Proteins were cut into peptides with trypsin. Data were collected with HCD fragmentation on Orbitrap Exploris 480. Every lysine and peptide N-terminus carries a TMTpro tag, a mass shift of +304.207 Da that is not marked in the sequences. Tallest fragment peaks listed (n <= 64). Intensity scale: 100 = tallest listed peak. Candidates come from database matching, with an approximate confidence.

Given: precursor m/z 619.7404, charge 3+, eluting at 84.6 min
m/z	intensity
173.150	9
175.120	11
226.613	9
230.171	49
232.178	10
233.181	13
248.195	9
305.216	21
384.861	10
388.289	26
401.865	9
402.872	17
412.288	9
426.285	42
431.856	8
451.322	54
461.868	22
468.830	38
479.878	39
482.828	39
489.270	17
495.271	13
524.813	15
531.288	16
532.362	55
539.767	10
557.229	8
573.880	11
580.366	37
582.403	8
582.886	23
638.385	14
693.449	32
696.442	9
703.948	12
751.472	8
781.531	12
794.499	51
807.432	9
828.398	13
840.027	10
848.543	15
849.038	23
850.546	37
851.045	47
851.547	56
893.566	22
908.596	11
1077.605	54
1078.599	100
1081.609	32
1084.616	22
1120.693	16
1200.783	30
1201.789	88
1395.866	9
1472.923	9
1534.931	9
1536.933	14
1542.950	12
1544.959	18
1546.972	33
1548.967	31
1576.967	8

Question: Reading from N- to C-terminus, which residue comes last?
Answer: The residue is lysine (K).

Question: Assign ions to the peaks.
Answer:
- cleaved tag, 305.22
- b2^2, 426.29
- y1, 451.32
- b3^2, 482.83
- b4^2, 532.36
- b5-18^2, 573.88
- y2, 580.37
- b5^2, 582.89
- y3, 693.45
- b7^2, 703.95
- y4, 794.50
- y5, 893.57
- y7, 1120.69

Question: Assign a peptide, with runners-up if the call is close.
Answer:
- KNIVTLEK (0.99)